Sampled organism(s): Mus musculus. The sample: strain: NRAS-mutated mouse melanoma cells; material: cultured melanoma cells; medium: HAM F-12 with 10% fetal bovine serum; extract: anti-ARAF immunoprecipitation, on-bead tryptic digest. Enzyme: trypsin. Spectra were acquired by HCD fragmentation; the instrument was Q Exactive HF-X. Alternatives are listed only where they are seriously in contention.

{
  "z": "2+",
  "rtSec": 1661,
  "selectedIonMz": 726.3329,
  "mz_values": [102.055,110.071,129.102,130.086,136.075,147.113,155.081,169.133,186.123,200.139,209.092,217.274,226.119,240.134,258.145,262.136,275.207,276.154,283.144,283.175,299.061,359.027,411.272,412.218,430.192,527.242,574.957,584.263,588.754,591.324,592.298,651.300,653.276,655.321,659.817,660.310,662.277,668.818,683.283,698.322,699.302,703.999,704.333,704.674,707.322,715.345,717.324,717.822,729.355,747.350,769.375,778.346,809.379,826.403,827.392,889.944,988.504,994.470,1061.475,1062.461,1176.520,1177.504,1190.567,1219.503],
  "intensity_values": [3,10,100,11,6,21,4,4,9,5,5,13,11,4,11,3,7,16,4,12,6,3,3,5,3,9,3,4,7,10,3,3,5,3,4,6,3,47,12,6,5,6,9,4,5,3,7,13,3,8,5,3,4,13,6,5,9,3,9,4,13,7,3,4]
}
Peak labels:
102.055: imm(E)
129.102: y1-H2O
130.086: y1-NH3
147.113: y1
258.145: y2-H2O
276.154: y2
588.754: b9²⁺
653.276: b10²⁺
659.817: y10-H2O²⁺
660.310: y10-NH3²⁺
668.818: y10²⁺
698.322: b5-NH3
715.345: b5
717.324: p-H2O²⁺
717.822: p-NH3²⁺
994.470: y8
1061.475: b8
1176.520: b9
What it could be: {"DWRKEMTNDEK": "99%"}
Modifications: none | Precursor error: +0.1 ppm | Matched intensity: 52% | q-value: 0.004